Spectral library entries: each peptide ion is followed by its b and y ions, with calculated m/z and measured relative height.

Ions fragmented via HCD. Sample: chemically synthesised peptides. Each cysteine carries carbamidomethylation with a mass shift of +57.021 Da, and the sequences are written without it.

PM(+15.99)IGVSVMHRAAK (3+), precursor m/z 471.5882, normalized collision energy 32
```text
* 147.113  43 [y1]
* 218.150  6 [y2]
* 245.095  70 [b2]
* 291.677  16 [y5 2+]
* 357.197  19 [y6 2+]
* 358.180  14 [b3]
* 406.732  9 [y7 2+]
* 415.201  6 [b4]
* 445.288  13 [y4]
* 450.248  100 [y8 2+]
* 499.782  10 [y9 2+]
* 514.269  18 [b5]
* 528.293  57 [y10 2+]
* 562.789  8 [b10 2+]
* 582.347  60 [y5]
* 584.835  98 [y11 2+]
* 598.307  8 [b11 2+]
* 601.301  31 [b6]
* 658.352  40 [y12 2+]
* 700.370  8 [b7]
* 713.388  55 [y6]
* 812.456  14 [y7]
* 899.488  20 [y8]
* 1055.578  8 [y10]
```

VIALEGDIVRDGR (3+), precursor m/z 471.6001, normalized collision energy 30
```text
* 175.119  1 [y1]
* 213.160  10 [b2]
* 232.140  14 [y2]
* 284.197  3 [b3]
* 347.167  1 [y3]
* 358.214  9 [y6 2+]
* 415.728  1 [y7 2+]
* 444.238  9 [y8 2+]
* 503.268  1 [y4]
* 508.760  10 [y9 2+]
* 565.302  16 [y10 2+]
* 600.820  100 [y11 2+]
* 602.337  1 [y5]
* 657.362  11 [y12 2+]
* 715.421  1 [y6]
* 887.469  1 [y8]
* 1016.512  1 [y9]
```

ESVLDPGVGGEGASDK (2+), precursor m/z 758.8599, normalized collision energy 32
```text
* 147.113  1 [y1]
* 217.082  8 [b2]
* 262.140  2 [y2]
* 316.150  14 [b3]
* 349.172  3 [y3]
* 420.209  1 [y4]
* 429.234  1 [b4]
* 477.230  9 [y5]
* 487.233  12 [y11 2+]
* 544.261  3 [b5]
* 544.746  1 [y12 2+]
* 606.273  2 [y6]
* 663.294  6 [y7]
* 720.316  23 [y8]
* 797.404  1 [b8]
* 819.384  4 [y9]
* 876.406  11 [y10]
* 973.458  100 [y11]
* 1088.485  16 [y12]
* 1201.570  6 [y13]
* 1300.638  1 [y14]
```

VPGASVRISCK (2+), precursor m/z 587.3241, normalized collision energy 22
```text
* 147.113  3 [y1]
* 197.128  5 [b2]
* 307.143  2 [y2]
* 325.187  4 [b4]
* 394.175  2 [y3]
* 460.753  1 [y8 2+]
* 489.263  7 [y9 2+]
* 511.287  1 [b6]
* 514.271  3 [b10 2+]
* 537.790  100 [y10 2+]
* 663.361  2 [y5]
* 762.429  1 [y6]
* 849.461  6 [y7]
* 867.505  2 [b9]
* 977.520  11 [y9]
* 1027.535  2 [b10]
* 1074.572  2 [y10]
```